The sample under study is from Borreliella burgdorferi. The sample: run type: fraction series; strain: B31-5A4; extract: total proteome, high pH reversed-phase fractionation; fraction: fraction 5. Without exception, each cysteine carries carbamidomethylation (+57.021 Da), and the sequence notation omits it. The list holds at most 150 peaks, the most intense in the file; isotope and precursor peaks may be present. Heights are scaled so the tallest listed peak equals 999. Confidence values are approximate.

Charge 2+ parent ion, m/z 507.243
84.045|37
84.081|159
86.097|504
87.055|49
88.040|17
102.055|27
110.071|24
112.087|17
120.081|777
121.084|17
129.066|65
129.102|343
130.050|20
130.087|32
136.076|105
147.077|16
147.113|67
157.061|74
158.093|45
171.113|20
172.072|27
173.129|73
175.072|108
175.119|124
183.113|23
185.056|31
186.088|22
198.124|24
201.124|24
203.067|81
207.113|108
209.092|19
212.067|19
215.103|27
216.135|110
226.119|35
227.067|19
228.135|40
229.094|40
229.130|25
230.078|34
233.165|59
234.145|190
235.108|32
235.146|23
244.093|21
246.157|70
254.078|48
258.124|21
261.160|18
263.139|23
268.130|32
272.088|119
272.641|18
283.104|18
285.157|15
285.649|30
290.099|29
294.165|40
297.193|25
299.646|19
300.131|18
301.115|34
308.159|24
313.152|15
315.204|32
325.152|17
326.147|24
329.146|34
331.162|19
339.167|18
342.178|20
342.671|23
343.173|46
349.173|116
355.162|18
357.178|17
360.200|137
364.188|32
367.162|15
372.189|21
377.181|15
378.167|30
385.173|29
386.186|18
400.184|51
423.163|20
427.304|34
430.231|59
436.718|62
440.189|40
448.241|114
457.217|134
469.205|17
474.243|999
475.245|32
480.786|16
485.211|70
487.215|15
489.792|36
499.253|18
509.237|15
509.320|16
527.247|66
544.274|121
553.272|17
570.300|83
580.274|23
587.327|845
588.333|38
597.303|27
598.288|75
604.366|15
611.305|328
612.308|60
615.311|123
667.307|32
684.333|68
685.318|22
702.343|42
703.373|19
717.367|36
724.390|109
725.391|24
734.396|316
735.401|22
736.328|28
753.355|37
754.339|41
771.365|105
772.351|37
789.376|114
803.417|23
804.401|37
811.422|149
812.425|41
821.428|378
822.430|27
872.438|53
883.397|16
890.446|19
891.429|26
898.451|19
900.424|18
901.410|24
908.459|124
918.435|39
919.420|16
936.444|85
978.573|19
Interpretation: N[Deamidated]SSLYVDSK
Estimated probability: 0.99
Modifications: deamidation on N1 | Intensity explained: 28% | Backbone bonds with an ion: 8 of 8
Ion assignments:
* 147.113 = y1+
* 234.145 = y2+
* 349.173 = y3+
* 448.241 = y4+
* 611.305 = y5+
* 724.390 = y6+
* 811.422 = y7+
* 898.451 = y8+
* 203.067 = b2+
* 290.099 = b3+
* 129.102 = y1-H2O+
* 130.087 = y1-NH3+
* 216.135 = y2-H2O+
* 331.162 = y3-H2O+
* 430.231 = y4-H2O+
* 185.056 = b2-H2O+
* 272.088 = b3-H2O+
* 385.173 = b4-H2O+
* 88.040 = a1+
* 175.072 = a2+
* 364.188 = int(SLY)
* 378.167 = int(YVD)
* 84.081 = imm(K-NH3)
* 86.097 = imm(L/I)
* 136.076 = imm(Y)
* 235.146 = y2+ isotope
* 612.308 = y5+ isotope
* 725.391 = y6+ isotope
* 812.425 = y7+ isotope